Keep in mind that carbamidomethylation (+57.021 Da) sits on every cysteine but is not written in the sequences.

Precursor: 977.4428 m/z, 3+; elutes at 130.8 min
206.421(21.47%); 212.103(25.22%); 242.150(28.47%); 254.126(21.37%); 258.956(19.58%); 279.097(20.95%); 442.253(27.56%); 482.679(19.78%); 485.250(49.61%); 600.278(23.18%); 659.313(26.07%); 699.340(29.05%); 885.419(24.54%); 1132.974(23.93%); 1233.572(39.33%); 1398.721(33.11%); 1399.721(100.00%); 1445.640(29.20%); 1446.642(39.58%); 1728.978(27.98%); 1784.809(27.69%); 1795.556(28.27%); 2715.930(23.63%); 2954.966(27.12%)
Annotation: {"485.250": "y3", "1446.642": "y11 isotope", "1233.572": "y9", "1445.640": "y11", "699.340": "y5", "885.419": "y6", "600.278": "y4"}
Proposed sequence: AWGQTAGPASQQTSNPDYNAWVDFYR
Probability: 60%
Competing matches: something else [40%]

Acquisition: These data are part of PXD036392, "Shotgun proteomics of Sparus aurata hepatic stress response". Biological source: Sparus aurata. Proteins were digested with trypsin. Measured on Q Exactive.